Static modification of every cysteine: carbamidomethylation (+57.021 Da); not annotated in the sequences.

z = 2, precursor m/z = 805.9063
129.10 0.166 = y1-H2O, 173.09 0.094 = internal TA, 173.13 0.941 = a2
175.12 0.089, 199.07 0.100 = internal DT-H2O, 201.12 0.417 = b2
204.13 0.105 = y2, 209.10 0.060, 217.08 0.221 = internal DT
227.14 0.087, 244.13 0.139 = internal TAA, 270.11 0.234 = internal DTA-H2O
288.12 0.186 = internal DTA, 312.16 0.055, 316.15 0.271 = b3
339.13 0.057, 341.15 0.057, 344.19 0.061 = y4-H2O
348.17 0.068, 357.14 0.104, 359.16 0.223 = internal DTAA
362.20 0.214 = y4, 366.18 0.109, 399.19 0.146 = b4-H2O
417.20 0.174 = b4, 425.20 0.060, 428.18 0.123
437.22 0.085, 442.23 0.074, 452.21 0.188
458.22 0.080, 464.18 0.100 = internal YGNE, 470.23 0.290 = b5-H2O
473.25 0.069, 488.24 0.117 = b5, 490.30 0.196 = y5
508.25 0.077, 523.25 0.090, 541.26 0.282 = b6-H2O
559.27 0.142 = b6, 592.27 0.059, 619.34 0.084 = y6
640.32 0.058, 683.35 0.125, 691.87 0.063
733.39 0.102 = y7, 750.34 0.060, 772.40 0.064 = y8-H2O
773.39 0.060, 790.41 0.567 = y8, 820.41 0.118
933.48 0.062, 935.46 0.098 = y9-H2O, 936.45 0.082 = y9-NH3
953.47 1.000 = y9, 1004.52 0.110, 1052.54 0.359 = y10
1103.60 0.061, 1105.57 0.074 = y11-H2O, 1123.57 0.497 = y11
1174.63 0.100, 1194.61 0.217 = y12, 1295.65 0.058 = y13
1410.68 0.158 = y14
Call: SIDTAAVYGNEKGTGK
Confidence: 0.99
Alternative assignments: none found
Mods: none
Mass error: +2.0 ppm
Share of listed intensity explained: 77%
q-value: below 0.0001
Stretches of unproven order: S1-I2, G13-T14, G15-K16

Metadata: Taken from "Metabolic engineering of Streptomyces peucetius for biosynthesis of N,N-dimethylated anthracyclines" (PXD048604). The sample comes from Streptomyces peucetius subsp. caesius. Digest: trypsin. Spectra from Q Exactive HF, fragmentation method HCD.